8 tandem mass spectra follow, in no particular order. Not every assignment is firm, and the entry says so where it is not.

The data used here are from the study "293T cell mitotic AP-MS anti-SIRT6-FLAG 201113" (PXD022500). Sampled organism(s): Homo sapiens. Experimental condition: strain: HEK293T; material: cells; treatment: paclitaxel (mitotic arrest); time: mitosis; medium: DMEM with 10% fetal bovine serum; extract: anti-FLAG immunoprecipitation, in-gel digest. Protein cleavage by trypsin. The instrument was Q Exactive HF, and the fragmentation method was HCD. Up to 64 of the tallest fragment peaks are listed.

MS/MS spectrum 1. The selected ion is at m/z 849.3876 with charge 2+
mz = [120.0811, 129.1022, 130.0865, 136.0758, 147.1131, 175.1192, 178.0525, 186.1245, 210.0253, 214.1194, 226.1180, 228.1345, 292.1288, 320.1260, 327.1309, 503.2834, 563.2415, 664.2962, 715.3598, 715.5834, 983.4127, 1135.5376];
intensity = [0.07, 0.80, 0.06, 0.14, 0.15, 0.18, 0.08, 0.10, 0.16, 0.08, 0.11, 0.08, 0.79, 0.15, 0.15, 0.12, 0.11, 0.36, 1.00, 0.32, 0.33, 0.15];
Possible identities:
- (cam)-DFKDGTFDPDNLEK, very weak
- D(cam)FKDGTFDPDNLEK, very weak
Identified fragments (best match): 120.08: imm F; 129.10: y1-H2O; 130.09: y1-NH3; 147.11: y1; 228.13: internal-NL; 292.13: a2; 320.13: b2; 327.13: internal-PDN; 503.28: y4; 563.24: b4; 715.36: y6; 983.41: b8; 1135.54: y10

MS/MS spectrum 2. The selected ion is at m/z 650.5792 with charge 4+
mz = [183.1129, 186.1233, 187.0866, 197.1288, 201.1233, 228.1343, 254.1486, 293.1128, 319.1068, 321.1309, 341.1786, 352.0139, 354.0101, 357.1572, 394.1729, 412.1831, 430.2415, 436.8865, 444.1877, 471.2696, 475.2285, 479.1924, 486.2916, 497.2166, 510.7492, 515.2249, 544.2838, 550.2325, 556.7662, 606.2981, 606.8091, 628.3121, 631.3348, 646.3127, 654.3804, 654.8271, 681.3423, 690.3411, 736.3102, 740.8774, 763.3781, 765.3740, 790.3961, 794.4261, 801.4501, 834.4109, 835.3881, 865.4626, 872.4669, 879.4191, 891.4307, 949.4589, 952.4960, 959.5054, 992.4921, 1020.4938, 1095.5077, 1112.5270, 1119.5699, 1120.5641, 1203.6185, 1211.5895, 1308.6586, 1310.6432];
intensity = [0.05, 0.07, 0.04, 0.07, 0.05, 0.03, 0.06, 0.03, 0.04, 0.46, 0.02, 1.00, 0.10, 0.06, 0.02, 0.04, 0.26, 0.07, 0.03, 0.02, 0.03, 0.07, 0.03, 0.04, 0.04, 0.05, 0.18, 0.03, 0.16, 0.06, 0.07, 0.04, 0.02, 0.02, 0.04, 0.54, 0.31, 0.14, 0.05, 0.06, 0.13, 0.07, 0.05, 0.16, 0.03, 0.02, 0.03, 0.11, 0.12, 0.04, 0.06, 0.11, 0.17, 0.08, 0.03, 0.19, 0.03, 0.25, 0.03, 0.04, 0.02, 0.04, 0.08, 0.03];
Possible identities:
- (cam)-KVWYEWAVTAPVC(cam)SAIHNPTGR, weak
- K(cam)VWYEWAVTAPVC(cam)SAIHNPTGR, very weak
Protein's organism: Homo sapiens
Identified fragments (best match): 183.11: internal-VT-H2O; 186.12: b1; 197.13: internal-PV; 201.12: internal-VT; 293.11: internal-YE; 319.11: internal-C(cam)SA; 341.18: y6 2+; 357.16: internal-PVC(cam); 430.24: y4; 436.89: y12 3+; 444.19: internal-PVC(cam)S; 471.27: b3; 475.23: b6 2+; 479.19: internal-WYE; 510.75: b7 2+; 515.22: internal-PVC(cam)SA; 544.28: y5; 550.23: internal-YEWA; 556.77: y10 2+; 606.30: y11 2+; 628.31: internal-PVC(cam)SAI; 646.31: precursor-NH3 4+; 654.83: y12 2+; 681.34: y6; 690.34: y13 2+; 740.88: y14 2+; 763.38: b5; 790.40: y15 2+; 794.43: y7; 865.46: y8; 949.46: b6; 952.50: y9; 992.49: a7; 1020.49: b7; 1095.51: y10-NH3; 1112.53: y10; 1119.57: b8; 1120.56: b8 M+1; 1211.59: y11; 1308.66: y12

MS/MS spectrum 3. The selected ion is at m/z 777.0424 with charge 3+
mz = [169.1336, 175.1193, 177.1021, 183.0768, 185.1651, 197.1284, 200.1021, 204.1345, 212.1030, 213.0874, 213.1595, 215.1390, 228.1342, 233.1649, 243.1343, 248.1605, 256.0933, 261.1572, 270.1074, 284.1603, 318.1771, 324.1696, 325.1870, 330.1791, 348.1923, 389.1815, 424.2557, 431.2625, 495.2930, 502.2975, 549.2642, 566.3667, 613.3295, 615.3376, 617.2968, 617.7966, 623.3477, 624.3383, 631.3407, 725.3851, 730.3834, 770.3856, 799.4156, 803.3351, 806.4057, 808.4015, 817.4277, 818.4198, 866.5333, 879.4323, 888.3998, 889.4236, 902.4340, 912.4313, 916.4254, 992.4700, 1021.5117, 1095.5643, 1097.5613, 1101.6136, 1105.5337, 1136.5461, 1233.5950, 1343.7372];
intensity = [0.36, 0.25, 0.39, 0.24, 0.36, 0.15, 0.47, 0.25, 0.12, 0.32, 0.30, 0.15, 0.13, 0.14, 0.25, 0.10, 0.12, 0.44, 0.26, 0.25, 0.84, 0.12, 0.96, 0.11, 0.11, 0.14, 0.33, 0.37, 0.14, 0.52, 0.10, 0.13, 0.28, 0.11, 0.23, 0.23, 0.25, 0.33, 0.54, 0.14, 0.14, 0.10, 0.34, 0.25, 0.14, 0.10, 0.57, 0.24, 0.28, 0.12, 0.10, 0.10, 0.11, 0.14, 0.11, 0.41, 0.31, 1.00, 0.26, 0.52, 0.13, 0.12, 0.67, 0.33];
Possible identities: unassigned

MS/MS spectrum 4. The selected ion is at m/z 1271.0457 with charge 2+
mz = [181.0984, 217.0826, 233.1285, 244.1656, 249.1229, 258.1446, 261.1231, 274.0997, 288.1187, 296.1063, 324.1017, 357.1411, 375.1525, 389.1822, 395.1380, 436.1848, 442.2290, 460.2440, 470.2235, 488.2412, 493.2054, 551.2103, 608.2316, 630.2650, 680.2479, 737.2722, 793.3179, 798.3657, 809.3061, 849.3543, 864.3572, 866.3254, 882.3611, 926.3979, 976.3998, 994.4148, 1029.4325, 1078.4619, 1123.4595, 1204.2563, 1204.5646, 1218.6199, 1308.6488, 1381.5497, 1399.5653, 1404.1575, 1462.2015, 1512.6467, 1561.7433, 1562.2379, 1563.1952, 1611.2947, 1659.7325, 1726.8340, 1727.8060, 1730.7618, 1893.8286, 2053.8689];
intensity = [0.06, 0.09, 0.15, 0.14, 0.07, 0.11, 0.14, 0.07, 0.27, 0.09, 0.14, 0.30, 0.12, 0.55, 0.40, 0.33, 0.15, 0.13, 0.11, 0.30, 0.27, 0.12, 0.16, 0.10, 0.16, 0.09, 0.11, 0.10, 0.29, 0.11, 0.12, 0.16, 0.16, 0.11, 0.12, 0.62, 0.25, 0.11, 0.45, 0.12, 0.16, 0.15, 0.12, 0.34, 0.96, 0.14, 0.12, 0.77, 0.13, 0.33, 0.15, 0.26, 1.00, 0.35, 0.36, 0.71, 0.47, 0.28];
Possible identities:
- TGESLC(cam)YAFIEFEKEED(cam)C(cam)EK, very weak
- TGESLC(cam)YAFIEFEK(cam)EEDC(cam)EK, very weak
- TGESLC(cam)YAFIEFEKE(cam)EDC(cam)EK, very weak
- TGESLC(cam)YAFIEFEKEE(cam)DC(cam)EK, very weak
Identified fragments (best match): 217.08: internal-ES; 258.14: y2-H2O; 288.12: b3; 296.11: internal-C(cam)Y-CO; 324.10: internal-C(cam)Y; 357.14: b4-H2O; 375.15: b4; 395.14: internal-C(cam)YA; 436.18: y3; 460.24: a5; 470.22: b5-H2O; 488.24: b5; 608.23: y4; 630.27: b6-H2O; 737.27: y5; 793.32: b7-H2O; 864.36: b8-H2O; 866.33: y6; 882.36: b8; 976.40: y7-H2O; 994.41: y7; 1029.43: b9; 1123.46: y8; 1381.55: y10-H2O; 1399.57: y10; 1512.65: y11; 1659.73: y12; 1730.76: y13; 1893.83: y14; 2053.87: y15

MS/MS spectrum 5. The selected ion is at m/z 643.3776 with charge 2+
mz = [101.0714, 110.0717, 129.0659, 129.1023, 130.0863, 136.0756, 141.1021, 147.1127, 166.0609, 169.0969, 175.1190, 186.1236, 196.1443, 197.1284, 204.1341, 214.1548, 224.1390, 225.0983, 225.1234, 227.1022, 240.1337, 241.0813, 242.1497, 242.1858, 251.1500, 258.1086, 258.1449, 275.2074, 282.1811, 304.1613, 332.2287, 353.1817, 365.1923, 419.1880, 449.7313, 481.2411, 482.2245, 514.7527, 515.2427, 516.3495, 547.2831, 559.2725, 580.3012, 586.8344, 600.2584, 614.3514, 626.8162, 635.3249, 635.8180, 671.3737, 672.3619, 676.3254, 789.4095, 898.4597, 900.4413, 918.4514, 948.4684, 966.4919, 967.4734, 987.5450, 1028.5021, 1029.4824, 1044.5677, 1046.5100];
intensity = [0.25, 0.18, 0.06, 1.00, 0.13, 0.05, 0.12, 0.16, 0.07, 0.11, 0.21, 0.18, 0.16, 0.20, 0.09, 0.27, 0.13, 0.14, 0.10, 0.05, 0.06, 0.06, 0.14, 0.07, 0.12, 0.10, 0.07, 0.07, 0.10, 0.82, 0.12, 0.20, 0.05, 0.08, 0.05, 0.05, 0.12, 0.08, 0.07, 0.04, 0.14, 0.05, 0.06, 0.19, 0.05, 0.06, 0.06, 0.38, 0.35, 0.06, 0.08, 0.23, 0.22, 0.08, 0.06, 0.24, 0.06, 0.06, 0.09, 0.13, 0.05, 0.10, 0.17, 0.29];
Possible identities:
- LKGDDLQAIK(cam)K, very weak
- LKGD(cam)DLQAIKK, very weak
- LKGDD(cam)LQAIKK, very weak
Identified fragments (best match): 101.07: imm Q; 129.10: y1-H2O; 130.09: y1-NH3; 147.11: y1; 242.19: b2; 282.18: b3-NH3; 332.23: y2; 516.35: y4; 586.83: y10 2+; 987.55: y8; 1044.57: y9

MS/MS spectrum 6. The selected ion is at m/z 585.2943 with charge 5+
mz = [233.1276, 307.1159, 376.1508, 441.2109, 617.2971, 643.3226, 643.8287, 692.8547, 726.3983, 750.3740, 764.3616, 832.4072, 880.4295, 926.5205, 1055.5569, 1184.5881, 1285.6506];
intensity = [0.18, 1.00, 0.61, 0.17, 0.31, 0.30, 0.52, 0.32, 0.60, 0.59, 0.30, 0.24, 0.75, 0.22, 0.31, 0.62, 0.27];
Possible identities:
- SPPYTAFLGNLPYDVTEESIKEFFR via the M+2 peak, weak
- SPPYTAFLGN(deam)LPYDVTEESIKEFFR via the M+1 peak, very weak
Protein's organism: Homo sapiens
Identified fragments (best match): 376.15: internal-PYD; 617.30: b6; 643.32: y10 2+; 643.83: y10 2+ M+1; 692.85: y11 2+; 726.40: y5; 750.37: y12 2+; 764.36: b7; 880.43: y14 2+; 926.52: y7; 1055.56: y8; 1184.59: y9; 1285.65: y10

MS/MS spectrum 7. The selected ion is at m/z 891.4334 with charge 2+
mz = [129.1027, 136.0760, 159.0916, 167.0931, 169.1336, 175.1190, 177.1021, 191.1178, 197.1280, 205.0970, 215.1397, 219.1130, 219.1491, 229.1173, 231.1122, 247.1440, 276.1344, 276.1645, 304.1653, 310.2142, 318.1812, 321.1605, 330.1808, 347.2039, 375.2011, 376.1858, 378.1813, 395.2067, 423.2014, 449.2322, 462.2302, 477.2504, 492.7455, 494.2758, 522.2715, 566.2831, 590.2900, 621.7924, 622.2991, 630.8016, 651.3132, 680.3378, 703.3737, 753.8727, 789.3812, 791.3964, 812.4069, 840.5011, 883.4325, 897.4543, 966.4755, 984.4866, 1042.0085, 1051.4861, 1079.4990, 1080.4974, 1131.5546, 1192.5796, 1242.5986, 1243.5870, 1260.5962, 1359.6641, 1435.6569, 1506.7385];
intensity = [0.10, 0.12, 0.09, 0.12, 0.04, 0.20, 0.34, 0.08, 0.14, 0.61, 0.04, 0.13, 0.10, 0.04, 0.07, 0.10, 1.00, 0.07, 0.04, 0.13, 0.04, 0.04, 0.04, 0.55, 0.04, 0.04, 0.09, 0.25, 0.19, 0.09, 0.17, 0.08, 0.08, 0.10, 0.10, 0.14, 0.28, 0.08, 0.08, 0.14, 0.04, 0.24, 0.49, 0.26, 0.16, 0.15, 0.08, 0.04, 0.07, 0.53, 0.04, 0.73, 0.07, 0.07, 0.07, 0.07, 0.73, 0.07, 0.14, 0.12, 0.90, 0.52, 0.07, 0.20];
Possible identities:
- GFAFVEFSH(cam)LQDATR, strong
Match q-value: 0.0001; Protein's organism: Homo sapiens
Identified fragments: 175.12: y1; 177.10: a2; 191.12: internal-FA-CO; 205.10: b2; 219.11: internal-FA; 219.15: internal-FV-CO; 229.12: internal-VE; 247.14: internal-FV; 276.13: b3; 276.16: y2; 318.18: internal-AFV; 330.18: y3-NH3; 347.20: y3; 376.19: internal-FVE; 395.21: a4; 423.20: b4; 449.23: y7 2+; 462.23: y4; 492.75: y8 2+; 494.28: a5; 522.27: b5; 566.28: y9 2+; 590.29: y5; 621.79: y10-H2O 2+; 622.30: y10-H2O 2+ M+1; 630.80: y10 2+; 651.31: b6; 680.34: y11 2+; 703.37: y6; 753.87: y12 2+; 897.45: y7; 966.48: y8-H2O; 984.49: y8; 1079.50: b9; 1080.50: b9 M+1; 1131.55: y9; 1192.58: b10; 1260.60: y10; 1359.66: y11; 1435.66: b12; 1506.74: y12

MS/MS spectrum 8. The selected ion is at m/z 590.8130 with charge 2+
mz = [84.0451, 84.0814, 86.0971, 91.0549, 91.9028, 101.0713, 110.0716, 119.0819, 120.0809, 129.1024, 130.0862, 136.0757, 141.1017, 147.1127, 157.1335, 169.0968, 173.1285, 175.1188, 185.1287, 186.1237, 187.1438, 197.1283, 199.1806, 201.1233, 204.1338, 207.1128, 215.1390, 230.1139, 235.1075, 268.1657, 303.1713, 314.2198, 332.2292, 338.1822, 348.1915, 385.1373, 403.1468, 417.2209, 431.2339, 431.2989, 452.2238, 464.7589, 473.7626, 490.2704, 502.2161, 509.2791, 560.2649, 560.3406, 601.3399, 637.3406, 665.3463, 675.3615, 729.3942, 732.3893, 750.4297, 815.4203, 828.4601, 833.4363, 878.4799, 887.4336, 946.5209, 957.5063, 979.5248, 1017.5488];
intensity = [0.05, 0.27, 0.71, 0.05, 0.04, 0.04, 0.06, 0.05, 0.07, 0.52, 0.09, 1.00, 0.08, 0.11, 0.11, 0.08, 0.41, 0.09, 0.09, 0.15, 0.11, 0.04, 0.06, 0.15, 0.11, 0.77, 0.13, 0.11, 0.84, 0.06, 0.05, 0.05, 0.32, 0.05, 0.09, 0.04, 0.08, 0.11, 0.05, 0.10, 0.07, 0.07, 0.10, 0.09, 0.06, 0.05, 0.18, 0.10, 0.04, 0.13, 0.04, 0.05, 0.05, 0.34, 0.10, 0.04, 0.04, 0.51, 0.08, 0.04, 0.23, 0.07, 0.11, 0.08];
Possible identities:
- YALTGDEVK(cam)K, moderate
Identified fragments: 84.05: imm E-H2O; 84.08: imm K-NH3; 86.10: imm L/I; 129.10: y1-H2O; 130.09: y1-NH3; 136.08: imm Y; 147.11: y1; 157.13: internal-AL-CO; 185.13: internal-AL; 187.14: internal-LT-CO; 197.13: internal-LT-H2O; 207.11: a2; 215.14: internal-LT; 235.11: b2; 314.22: y2-H2O; 332.23: y2; 348.19: b3; 403.15: internal-TGDE; 417.22: y7 2+; 431.23: b4-H2O; 431.30: y3; 464.76: y8-H2O 2+; 473.76: y8 2+; 509.28: y9 2+; 560.34: y4; 675.36: y5; 732.39: y6; 815.42: y7-H2O; 833.44: y7; 946.52: y8; 1017.55: y9